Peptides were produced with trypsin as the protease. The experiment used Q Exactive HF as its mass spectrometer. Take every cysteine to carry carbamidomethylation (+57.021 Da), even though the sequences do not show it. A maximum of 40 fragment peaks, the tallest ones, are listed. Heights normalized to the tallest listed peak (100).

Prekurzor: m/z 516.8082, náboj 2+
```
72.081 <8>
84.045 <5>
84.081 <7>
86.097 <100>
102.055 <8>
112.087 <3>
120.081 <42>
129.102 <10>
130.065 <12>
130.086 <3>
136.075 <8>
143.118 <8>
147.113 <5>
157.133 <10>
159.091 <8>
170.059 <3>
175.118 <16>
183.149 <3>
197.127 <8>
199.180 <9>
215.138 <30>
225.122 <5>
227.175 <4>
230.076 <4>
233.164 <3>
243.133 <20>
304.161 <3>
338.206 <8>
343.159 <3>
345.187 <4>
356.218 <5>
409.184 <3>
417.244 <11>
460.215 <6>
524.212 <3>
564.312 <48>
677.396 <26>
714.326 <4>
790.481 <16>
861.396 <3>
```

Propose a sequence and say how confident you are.
ELLIFLER
Conf.: very strong, 99%

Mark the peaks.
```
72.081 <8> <unknown>
84.045 <5> <E-H2O immonium>
84.081 <7> <unknown>
86.097 <100> <L/I immonium>
102.055 <8> <a1>
112.087 <3> <R-NH3 immonium>
120.081 <42> <F immonium>
129.102 <10> <unknown>
130.065 <12> <unknown>
130.086 <3> <unknown>
136.075 <8> <unknown>
143.118 <8> <unknown>
147.113 <5> <unknown>
157.133 <10> <unknown>
159.091 <8> <unknown>
170.059 <3> <unknown>
175.118 <16> <y1>
183.149 <3> <unknown>
197.127 <8> <unknown>
199.180 <9> <internal-LL-CO>
215.138 <30> <a2>
225.122 <5> <b2-H2O>
227.175 <4> <internal-LL>
230.076 <4> <unknown>
233.164 <3> <unknown>
243.133 <20> <b2>
304.161 <3> <y2>
338.206 <8> <b3-H2O>
343.159 <3> <unknown>
345.187 <4> <unknown>
356.218 <5> <b3>
409.184 <3> <unknown>
417.244 <11> <y3>
460.215 <6> <unknown>
524.212 <3> <unknown>
564.312 <48> <y4>
677.396 <26> <y5>
714.326 <4> <unknown>
790.481 <16> <y6>
861.396 <3> <unknown>
```

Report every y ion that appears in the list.
y1, y2, y3, y4, y5 and y6.